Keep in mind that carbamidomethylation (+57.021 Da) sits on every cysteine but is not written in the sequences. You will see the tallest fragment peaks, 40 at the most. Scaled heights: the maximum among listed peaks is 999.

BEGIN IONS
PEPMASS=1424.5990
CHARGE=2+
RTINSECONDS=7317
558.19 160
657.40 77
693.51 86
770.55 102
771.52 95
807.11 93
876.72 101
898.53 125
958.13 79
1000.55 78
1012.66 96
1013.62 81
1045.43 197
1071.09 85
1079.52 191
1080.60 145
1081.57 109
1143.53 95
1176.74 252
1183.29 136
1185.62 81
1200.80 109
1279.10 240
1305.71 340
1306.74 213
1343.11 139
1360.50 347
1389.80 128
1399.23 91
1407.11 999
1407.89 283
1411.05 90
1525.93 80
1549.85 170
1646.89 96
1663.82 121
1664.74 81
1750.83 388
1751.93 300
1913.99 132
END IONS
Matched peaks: 558.19: y4, 657.40: y5 +V, 770.55: y6 +L, 898.53: y7 +Q, 1045.43: y8 +F, 1176.74: y9 +M, 1305.71: y10 +E, 1549.85: y12 +ED, 1663.82: y13 +N, 1750.83: y14 +S, 1913.99: y15 +Y, 1143.53: y18²⁺ +EDQ, 1200.80: y19²⁺ +N, 1360.50: y22²⁺ +YGV, 1185.62: b10, 1646.89: y13-NH3, 1012.66: y16-H2O²⁺, 1306.74: y10 M+1, 1664.74: y13 M+1, 1751.93: y14 M+1
ID: EYGVNEDQYSNEDEMFQLVHDMR - 0.99
Mods: none | Chemical formula: C120H174N32O45S2 | Calculated monoisotopic mass: 2847.1752 Da | Share of listed intensity explained: 51% | Backbone bonds with an ion: 14 of 22 | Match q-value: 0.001 | From protein: Fructose-bisphosphate aldolase class 1 (fda, A6QK93) | Residues: 32-54 | Organism: Staphylococcus aureus

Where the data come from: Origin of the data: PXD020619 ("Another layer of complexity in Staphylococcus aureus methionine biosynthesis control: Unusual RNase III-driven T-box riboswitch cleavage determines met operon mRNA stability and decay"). The sample under study is from Staphylococcus aureus subsp. aureus str. Newman. Protein digestion was performed with trypsin. The experiment used CID for fragmentation. Fragment tolerance: 0.5 m/z.